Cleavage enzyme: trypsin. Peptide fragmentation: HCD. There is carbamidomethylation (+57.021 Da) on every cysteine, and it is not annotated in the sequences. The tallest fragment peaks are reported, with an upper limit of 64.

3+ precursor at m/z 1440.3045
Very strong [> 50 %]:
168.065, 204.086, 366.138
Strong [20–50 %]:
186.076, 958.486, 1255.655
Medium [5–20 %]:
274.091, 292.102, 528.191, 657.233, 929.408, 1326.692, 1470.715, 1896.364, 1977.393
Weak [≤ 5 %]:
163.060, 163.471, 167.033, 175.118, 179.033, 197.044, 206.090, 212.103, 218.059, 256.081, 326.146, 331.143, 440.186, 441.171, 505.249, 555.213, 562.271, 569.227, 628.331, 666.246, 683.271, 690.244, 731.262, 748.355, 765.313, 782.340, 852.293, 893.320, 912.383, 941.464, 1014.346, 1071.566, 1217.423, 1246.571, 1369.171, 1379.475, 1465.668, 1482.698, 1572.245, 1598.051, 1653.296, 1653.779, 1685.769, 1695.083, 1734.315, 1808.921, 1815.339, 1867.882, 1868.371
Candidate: NPNNDQVFPNGTLAPSIPIWGGSWR plus an N-glycan near 1582 Da; its composition is open (90%)
Neutral mass: 4317.892 Da
Identified fragments: HexNAc at 204.086, HexHexNAc at 366.138, HexNAc-2H2O at 168.065, HexNAc-H2O at 186.076, y11 at 1255.655, y8 at 958.486, Y1++ at 1470.715, Hex2HexNAc at 528.191, y12 at 1326.692, b8 at 929.408, Y5++ at 1815.339, b7 at 782.340, y5 at 562.271, y6 at 748.355, Y4++ at 1734.315, b8-NH3 at 912.383, y1 at 175.118, Y2++ at 1572.245, b5 at 555.213, b7-NH3 at 765.313, Y0++ at 1369.171, internal PNND at 441.171, b6 at 683.271, b14 at 1482.698, y17 at 1808.921, b6-NH3 at 666.246, b2 at 212.103, y11++ at 628.331, internal PNNDQ at 569.227, Y3++ at 1653.296, b3 at 326.146, y9 at 1071.566, b14-NH3 at 1465.668, y4 at 505.249, y8-NH3 at 941.464, b4 at 440.186